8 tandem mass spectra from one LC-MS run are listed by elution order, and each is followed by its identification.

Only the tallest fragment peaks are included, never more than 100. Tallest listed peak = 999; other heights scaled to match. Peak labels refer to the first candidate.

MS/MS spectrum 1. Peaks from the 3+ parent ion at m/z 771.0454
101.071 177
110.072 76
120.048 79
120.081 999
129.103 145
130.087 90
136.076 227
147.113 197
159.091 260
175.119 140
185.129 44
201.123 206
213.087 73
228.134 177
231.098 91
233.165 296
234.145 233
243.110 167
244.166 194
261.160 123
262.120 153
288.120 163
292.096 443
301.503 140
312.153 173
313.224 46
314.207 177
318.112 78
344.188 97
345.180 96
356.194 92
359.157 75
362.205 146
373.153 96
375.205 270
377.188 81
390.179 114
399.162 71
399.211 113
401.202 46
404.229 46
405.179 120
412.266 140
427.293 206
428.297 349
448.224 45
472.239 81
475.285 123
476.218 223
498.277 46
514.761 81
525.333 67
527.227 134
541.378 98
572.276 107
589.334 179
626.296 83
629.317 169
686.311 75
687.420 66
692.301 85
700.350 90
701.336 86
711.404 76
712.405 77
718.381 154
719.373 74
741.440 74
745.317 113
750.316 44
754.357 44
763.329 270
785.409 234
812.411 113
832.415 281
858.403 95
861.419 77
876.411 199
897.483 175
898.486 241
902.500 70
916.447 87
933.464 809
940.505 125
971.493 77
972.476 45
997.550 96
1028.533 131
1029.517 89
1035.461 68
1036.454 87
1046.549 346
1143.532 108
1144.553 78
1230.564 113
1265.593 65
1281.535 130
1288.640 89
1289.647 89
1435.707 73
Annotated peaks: y1 (147.113) | y2 (234.145) | y3 (362.205) | y4 (475.285) | y5 (589.334) | y6 (718.381) | y7 (832.415) | y8 (933.464) | y9 (1046.549) | y11 (1288.640) | y12 (1435.707) | b3 (292.096) | b4 (405.179) | b5 (476.218) | b7 (692.301) | b8 (763.329) | b9 (876.411) | b12 (1265.593) | y1-H2O (129.103) | y1-NH3 (130.087) | y3-H2O (344.188) | y3-NH3 (345.180) | y6-H2O (700.350) | y6-NH3 (701.336) | y8-NH3 (916.447) | y9-H2O (1028.533) | y9-NH3 (1029.517) | b8-H2O (745.317) | b9-CH4SO (812.411) | b9-H2O (858.403) | a4 (377.188) | a5 (448.224) | int(LA) (185.129) | int(NL) (228.134) | int(IF-CO) (233.165) | int(NQ) (243.110) | int(IF) (261.160) | int(FN) (262.120) | int(ASE) (288.120) | int(NQL) (356.194) | int(ASEA) (359.157) | int(IFN) (375.205) | int(FNQ) (390.179) | int(LASE) (401.202) | Imm-Q (101.071) | Imm-F (120.081) | y11 isotope (1289.647)
Match: SGM(+15.99)LASEAIFNQLTNENLQSK
Certainty: 0.99
Error: -0.8 ppm
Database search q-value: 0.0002
Order not shown by the fragments: S1-M3, S6-E7, N11-Q12

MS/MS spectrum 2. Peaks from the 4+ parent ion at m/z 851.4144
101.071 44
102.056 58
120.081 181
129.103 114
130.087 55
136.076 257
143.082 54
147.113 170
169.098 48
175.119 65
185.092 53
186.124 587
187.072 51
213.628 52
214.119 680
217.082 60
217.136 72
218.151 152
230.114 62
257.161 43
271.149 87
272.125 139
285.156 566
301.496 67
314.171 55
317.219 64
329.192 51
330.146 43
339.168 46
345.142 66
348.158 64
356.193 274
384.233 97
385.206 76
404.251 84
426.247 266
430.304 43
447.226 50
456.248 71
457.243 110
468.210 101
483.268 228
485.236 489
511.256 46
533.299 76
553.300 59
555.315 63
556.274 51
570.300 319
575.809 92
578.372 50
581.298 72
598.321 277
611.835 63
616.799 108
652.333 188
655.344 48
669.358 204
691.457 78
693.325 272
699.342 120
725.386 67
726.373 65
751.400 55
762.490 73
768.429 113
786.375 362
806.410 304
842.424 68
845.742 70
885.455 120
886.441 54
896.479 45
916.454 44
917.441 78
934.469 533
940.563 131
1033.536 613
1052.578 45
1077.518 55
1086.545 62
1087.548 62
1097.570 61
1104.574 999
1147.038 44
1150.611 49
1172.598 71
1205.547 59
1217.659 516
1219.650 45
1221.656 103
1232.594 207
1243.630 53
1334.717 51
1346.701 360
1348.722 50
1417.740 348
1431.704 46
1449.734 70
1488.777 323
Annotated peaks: y1 (175.119) | y3 (329.192) | y4 (426.247) | y4 2+ (213.628) | y5 (483.268) | y6 (570.300) | y7 (699.342) | y8 (786.375) | y9 (885.455) | y12 (1232.594) | y12 2+ (616.799) | b5 (578.372) | b6 (691.457) | b7 (762.490) | b11 (1150.611) | b11 2+ (575.809) | b12 (1221.656) | b14 2+ (725.386) | b20-NH3 2+ (1077.518) | int(PSY-H2O) (330.146) | int(SGPP) (339.168) | int(QES) (345.142) | int(PSY) (348.158) | int(ALDF) (447.226) | Imm-Q (101.071) | Imm-E (102.056) | Imm-F (120.081) | Imm-Y (136.076)
Match: ILHTLLASGEDALDFTQESEPSYVSESGPPGR
Certainty: 0.99
Error: +0.6 ppm
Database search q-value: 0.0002
Order not shown by the fragments: I1-L5, S8-D11, L13-D14, F15-E20, P21-Y23, P30-G31
Probable second peptide in the scan: NVAAEIAVQLC(+57.02)ESVAK, 2+, precursor 851.45. Ions: y1 (147.113) | b2 (214.119) | y2 (218.151) | b3 (285.156) | y3 (317.219) | b4 (356.193) | y4 (404.251) | b5 (485.236) | b6 (598.321) | b7 (669.358) | y6 (693.325) | b8 (768.429) | y7 (806.410) | y8 (934.469) | y9 (1033.536) | y10 (1104.574) | y11 (1217.659) | y12 (1346.701) | y13 (1417.740) | y14 (1488.777)

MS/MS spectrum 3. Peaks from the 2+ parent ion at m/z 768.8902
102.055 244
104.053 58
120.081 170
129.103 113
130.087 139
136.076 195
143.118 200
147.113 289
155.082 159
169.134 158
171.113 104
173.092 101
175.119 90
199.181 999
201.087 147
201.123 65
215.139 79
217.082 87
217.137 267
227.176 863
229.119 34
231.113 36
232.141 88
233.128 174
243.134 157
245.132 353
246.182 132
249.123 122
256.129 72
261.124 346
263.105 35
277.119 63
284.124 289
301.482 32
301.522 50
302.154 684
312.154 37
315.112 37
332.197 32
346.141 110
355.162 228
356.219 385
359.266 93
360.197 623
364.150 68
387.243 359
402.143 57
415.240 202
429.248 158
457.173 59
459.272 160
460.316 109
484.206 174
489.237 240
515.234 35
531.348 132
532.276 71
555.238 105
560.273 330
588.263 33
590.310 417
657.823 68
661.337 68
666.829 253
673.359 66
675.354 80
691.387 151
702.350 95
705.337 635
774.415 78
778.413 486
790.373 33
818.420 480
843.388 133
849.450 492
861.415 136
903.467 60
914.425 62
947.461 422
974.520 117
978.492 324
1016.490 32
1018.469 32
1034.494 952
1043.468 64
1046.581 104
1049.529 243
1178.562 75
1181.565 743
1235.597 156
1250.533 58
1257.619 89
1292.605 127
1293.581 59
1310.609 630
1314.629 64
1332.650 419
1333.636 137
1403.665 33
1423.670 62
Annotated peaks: y1 (175.119) | y2 (232.141) | y4 (360.197) | y5 (459.272) | y7 (705.337) | y8 (818.420) | y10 (1034.494) | y11 (1181.565) | y12 (1310.609) | b2 (227.176) | b3 (356.219) | y10-H2O (1016.490) | y12-H2O (1292.605) | y12-NH3 (1293.581) | a2 (199.181) | int(LD-CO) (201.123) | int(LE-CO) (215.139) | int(SE) (217.082) | int(LD) (229.119) | int(LE) (243.134) | int(EF-CO) (249.123) | int(EF) (277.119) | int(DMV) (346.141) | int(EFS) (364.150) | Imm-E (102.055) | Imm-M (104.053) | Imm-F (120.081)
Match: LLEFSELDMVGAGR
Certainty: 0.99
Error: +0.3 ppm
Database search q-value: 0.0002
Order not shown by the fragments: S5-E6, D8-M9, G11-A12

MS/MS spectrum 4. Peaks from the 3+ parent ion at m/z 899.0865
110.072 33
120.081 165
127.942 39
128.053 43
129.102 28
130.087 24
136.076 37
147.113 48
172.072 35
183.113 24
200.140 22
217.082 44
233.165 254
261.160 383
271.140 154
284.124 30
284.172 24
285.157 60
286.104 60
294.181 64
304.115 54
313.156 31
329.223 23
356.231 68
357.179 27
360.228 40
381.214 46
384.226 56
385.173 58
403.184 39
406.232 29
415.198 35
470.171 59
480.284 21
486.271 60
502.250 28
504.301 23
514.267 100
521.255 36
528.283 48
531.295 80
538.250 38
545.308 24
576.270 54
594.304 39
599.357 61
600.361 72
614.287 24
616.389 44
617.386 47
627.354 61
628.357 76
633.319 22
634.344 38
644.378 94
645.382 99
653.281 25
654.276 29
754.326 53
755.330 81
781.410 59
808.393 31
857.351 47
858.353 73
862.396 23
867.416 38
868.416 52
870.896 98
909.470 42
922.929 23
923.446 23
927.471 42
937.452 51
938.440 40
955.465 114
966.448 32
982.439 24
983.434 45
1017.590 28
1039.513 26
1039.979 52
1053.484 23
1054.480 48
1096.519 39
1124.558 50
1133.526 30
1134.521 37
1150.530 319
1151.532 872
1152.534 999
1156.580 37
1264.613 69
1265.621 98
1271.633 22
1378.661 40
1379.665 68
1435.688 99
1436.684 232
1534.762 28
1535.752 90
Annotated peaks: y1 (147.113) | y4 (406.232) | y5 (521.255) | y6 (634.344) | y7 (781.410) | y8 (909.470) | y10 (1124.558) | y11 (1271.633) | y15 2+ (870.896) | b8 (808.393) | b9 (955.465) | y1-H2O (129.102) | y1-NH3 (130.087) | y2-H2O (200.140) | y15-NH3 2+ (862.396) | y18-NH3 2+ (1039.979) | y19-NH3 2+ (1096.519) | b9-H2O (937.452) | b9-NH3 (938.440) | a9 (927.471) | Imm-H (110.072) | Imm-F (120.081)
Match: ENSGVLHAFPPC(+57.02)DFSQQFLDSTAK
Certainty: 0.90
Error: -0.3 ppm
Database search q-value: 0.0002
Protein match: RNA-binding protein 15 (RBM15, A0A8V1ABA2)
Order not shown by the fragments: E1-A8, P10-D13, S15-Q16, S21-A23

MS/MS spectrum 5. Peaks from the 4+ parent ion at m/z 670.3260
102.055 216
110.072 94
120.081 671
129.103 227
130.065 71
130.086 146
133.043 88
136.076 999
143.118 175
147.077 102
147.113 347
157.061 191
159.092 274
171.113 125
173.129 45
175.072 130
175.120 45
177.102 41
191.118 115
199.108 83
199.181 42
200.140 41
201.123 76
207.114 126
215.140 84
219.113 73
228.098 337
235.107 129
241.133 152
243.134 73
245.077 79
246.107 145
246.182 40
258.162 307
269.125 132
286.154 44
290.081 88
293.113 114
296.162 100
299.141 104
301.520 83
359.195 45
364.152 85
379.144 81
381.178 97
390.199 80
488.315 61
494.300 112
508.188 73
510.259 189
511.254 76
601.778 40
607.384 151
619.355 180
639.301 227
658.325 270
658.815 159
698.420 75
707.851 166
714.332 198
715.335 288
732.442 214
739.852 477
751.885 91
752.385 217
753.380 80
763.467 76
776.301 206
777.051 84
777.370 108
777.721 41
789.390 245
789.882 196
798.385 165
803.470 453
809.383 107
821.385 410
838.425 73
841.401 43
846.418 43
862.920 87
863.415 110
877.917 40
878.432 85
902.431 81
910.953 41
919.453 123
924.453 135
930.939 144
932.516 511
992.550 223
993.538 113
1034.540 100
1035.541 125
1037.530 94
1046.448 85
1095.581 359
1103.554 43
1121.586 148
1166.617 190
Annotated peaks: y1 (147.113) | y3 (390.199) | y9 (1046.448) | y10 2+ (601.778) | y11 2+ (658.325) | y12 2+ (739.852) | y13 2+ (821.385) | y14 2+ (877.917) | y20 3+ (798.385) | b2 (286.154) | b8 (924.453) | b9 (1037.530) | y1-H2O (129.103) | y1-NH3 (130.086) | y12-CH4SO 2+ (707.851) | y13-CH4SO 2+ (789.390) | a2 (258.162) | int(PPT) (296.162) | int(PPTVD) (510.259) | int(PPTVDE) (639.301) | Imm-E (102.055) | Imm-Y (136.076) | Imm-W (159.092)
Match: WVPPTVDELYYLRPPAEM(+15.99)DNEK
Certainty: 0.90
Error: +0.6 ppm
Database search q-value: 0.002
Protein match: NADH dehydrogenase [ubiquinone] 1 alpha subcomplex subunit 13 (NDUFA13, A0A1D5P179)
Order not shown by the fragments: W1-V2, P3-E8, P14-D19, N20-E21
Probable second peptide in the scan: AFC(+57.02)EPGNIENNGVLSFIK, 3+, precursor 670.33. Ions: b2 (219.113) | b3 (379.144) | y4 (494.300) | b4 (508.188) | y5 (607.384) | y7 (763.467) | b7 (776.301)

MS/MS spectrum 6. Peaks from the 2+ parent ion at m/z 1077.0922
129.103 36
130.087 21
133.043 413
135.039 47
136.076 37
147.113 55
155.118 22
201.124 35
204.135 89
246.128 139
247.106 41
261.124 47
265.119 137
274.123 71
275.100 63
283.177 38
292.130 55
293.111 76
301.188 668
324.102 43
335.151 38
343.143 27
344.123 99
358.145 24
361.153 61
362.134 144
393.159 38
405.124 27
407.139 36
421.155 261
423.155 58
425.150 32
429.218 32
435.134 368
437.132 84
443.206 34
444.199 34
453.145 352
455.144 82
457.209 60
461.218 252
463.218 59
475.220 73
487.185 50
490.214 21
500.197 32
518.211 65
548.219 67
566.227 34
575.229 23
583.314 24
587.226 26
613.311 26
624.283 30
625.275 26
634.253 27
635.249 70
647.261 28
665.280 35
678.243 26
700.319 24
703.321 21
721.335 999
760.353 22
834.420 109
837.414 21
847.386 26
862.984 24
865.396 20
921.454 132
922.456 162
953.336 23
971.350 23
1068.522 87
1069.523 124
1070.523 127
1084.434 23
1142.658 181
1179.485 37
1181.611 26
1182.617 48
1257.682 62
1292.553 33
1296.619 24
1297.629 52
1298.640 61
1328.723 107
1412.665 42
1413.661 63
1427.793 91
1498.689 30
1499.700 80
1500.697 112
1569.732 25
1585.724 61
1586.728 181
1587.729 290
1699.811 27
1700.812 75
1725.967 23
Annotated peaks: y11 (1142.658) | y12 (1257.682) | y13 (1328.723) | y14 (1427.793) | y17 2+ (862.984)
Match: ILDSPSIVADPTNSAVTLALR
Certainty: 0.90
Error: -1.9 ppm
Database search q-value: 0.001
Protein match: Guanine nucleotide-binding protein-like 3 (GNL3, F1NLK0)
Order not shown by the fragments: I1-S4, P5-I7, P11-R21

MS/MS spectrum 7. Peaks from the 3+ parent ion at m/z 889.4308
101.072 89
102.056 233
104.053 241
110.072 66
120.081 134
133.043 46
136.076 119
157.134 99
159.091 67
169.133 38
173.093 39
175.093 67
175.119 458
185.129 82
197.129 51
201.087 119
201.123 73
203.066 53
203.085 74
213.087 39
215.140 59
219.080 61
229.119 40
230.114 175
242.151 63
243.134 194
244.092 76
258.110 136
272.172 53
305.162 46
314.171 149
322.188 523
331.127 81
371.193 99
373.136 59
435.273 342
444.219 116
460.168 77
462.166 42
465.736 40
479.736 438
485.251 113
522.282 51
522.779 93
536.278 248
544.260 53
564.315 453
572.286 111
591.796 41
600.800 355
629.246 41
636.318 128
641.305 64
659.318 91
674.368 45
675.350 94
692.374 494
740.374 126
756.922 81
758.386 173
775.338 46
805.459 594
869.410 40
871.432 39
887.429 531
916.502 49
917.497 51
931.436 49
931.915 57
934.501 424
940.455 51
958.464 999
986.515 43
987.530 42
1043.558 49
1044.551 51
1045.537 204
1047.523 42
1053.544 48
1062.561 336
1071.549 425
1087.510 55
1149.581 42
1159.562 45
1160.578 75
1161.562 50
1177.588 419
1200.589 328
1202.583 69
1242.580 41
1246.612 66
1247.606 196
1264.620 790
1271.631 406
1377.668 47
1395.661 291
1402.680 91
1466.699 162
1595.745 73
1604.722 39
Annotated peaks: y1 (175.119) | y2 (322.188) | y3 (435.273) | y4 (564.315) | y5 (692.374) | y6 (805.459) | y7 (934.501) | y8 (1062.561) | y9 (1177.588) | y10 (1264.620) | y11 (1395.661) | y12 (1466.699) | y13 (1595.745) | b2 (185.129) | b4 (485.251) | b5 (572.286) | b6 (659.318) | b7 (758.386) | b8 (887.429) | b8 2+ (444.219) | b9 (958.464) | b9 2+ (479.736) | b10 (1071.549) | b10 2+ (536.278) | b11 (1200.589) | b11 2+ (600.800) | b12 (1271.631) | b12 2+ (636.318) | b13 (1402.680) | b15 (1604.722) | y2-NH3 (305.162) | y5-H2O (674.368) | y5-NH3 (675.350) | y8-H2O (1044.551) | y8-NH3 (1045.537) | y8-H2O 2+ (522.779) | y10-H2O (1246.612) | b6-H2O (641.305) | b7-H2O (740.374) | b8-H2O (869.410) | b9-H2O (940.455) | b10-H2O (1053.544) | b11-H2O 2+ (591.796) | a2 (157.134) | a10 (1043.558) | int(EA-CO) (173.093) | int(EA) (201.087) | int(VE-CO) (201.123) | int(SD) (203.066) | int(AM) (203.085) | int(LE-CO) (215.140) | int(MS) (219.080) | int(VE) (229.119) | int(QE-CO) (230.114) | int(LQ) (242.151) | int(LE) (243.134) | int(DQ) (244.092) | int(QE) (258.110) | int(EAL) (314.171) | int(SDQ) (331.127) | int(QEL) (371.193) | int(DQE) (373.136) | int(SDQE) (460.168) | int(MSDQ) (462.166) | Imm-Q (101.072) | Imm-E (102.056) | Imm-M (104.053) | Imm-H (110.072) | Imm-F (120.081) | Imm-Y (136.076)
Match: ALYHSSVEALEAMSDQELQELFR
Certainty: 0.99
Error: +0.4 ppm
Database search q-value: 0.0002
Protein match: Tyrosine--tRNA ligase (YARS2, A0A8V0YBV3)
Order not shown by the fragments: A1-L2, Y3-H4

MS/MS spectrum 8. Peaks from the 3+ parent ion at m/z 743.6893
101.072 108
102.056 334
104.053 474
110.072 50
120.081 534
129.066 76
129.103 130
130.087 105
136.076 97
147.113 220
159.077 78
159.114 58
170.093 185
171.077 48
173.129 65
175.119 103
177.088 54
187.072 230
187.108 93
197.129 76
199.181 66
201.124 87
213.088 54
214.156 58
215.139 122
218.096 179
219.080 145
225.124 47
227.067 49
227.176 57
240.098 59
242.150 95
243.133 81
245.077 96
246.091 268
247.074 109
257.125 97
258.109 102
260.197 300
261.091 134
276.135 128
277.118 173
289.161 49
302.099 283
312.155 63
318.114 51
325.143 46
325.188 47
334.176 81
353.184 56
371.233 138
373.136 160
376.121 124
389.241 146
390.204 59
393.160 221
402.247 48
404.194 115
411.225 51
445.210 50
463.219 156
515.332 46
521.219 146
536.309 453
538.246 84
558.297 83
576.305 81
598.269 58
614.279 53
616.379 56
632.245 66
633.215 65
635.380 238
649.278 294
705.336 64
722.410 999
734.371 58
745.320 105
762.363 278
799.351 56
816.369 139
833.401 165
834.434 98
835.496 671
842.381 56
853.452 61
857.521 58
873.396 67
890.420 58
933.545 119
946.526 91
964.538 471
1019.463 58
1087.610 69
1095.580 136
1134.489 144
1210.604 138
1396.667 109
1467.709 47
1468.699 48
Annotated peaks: y1 (147.113) | y2 (260.197) | y3 (389.241) | y4 (536.309) | y5 (635.380) | y6 (722.410) | y7 (835.496) | y8 (964.538) | y9 (1095.580) | y10 (1210.604) | y12 (1396.667) | y13 (1467.709) | b2 (246.091) | b3 (393.160) | b4 (521.219) | b5 (649.278) | b6 (762.363) | b7 (833.401) | b8 (890.420) | b9 (1019.463) | b10 (1134.489) | y1-H2O (129.103) | y1-NH3 (130.087) | y3-H2O (371.233) | y8-H2O (946.526) | b7-NH3 (816.369) | b8-NH3 (873.396) | a2 (218.096) | a6 (734.371) | int(AG) (129.066) | int(GE-CO) (159.077) | int(SV-CO) (159.114) | int(IS-CO) (173.129) | int(GE) (187.072) | int(SV) (187.108) | int(IS) (201.124) | int(QL-CO) (214.156) | int(EI-CO) (215.139) | int(DM-CO) (219.080) | int(EI-H2O) (225.124) | int(ED-H2O) (227.067) | int(AGE-H2O) (240.098) | int(QL) (242.150) | int(EI) (243.133) | int(ED) (245.077) | int(DM) (247.074) | int(QQ) (257.125) | int(AGE) (258.109) | int(ME) (261.091) | int(FQ) (276.135) | int(FE) (277.118) | int(GED) (302.099) | int(SVF) (334.176) | int(AGED) (373.136) | int(EDM) (376.121) | int(FEL) (390.204) | int(FQQ) (404.194) | int(SVFE) (463.219) | Imm-Q (101.072) | Imm-E (102.056) | Imm-M (104.053) | Imm-F (120.081)
Match: NMFQQLAGEDMEISVFELK
Certainty: 0.99
Error: -1.5 ppm
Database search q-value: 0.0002
Order not shown by the fragments: N1-M2

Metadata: Sample details: organism: Gallus gallus; fraction: high-pH fraction 7. Peptides were generated by digestion with trypsin. Instrument and fragmentation method: Q Exactive, HCD.